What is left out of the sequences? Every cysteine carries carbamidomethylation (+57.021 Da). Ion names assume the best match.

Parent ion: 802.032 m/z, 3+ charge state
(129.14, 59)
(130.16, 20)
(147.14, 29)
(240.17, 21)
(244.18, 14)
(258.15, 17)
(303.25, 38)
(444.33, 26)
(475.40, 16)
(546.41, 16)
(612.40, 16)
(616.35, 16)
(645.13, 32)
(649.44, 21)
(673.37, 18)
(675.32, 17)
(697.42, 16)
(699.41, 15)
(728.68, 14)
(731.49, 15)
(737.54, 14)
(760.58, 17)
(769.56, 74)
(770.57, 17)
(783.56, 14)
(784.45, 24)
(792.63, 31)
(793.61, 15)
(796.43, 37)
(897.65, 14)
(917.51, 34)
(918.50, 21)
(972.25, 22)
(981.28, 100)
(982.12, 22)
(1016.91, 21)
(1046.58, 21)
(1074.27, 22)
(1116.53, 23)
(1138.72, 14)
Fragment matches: 981.28 y22++, 129.14 y1-H2O, 303.25 y3, 796.43 parent-H2O+++, 917.51 y10, 645.13 y14++, 792.63 b18-H2O++, 147.14 y1, 444.33 b4, 1116.53 b12, 1074.27 y24++, 1046.58 y11, 240.17 b2-H2O, 1016.91 y23++, 918.50 y10 13C, 675.32 y7, 258.15 b2, 475.40 y5, 546.41 y6, 612.40 b6, 699.41 b7, 1138.72 y25++
Best candidate: KEDAPASSSAGDGGQEGGKEAGN[Deamidated]GVK
Probability correct: 98%
Modifications: deamidation on N23 | Bond coverage: 14 of 25 | From protein: Arginine kinase (A0A913X8W0) | Location: 488-513 | Taxon: Exaiptasia diaphana | Precursor neutral mass: 2403.074 Da | Stretches of unproven order: P5-A6, S8-D12, G13-Q15, G17-K19, G22-N23, G24-V25

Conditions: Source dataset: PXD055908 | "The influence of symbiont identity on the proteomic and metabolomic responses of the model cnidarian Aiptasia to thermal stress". The analysed material came from Exaiptasia diaphana. The study asks how the identity of the dinoflagellate symbiont (native Breviolum minutum versus non-native Symbiodinium microadriaticum or Durusdinium trenchii) shapes the host proteome and metabolome response of the anemone Aiptasia to heat stress. Inoculated anemones were kept at control temperature or ramped to 32 °C, with 5 replicate jars per symbiont and temperature, and the host fraction was analysed. Experimental condition: material: host tissue fraction (symbionts removed). The enzyme used for digestion was trypsin. Acquisition details: instrument Orbitrap Fusion Lumos, fragmentation HCD. Expect fragment mass errors of up to 0.5 m/z.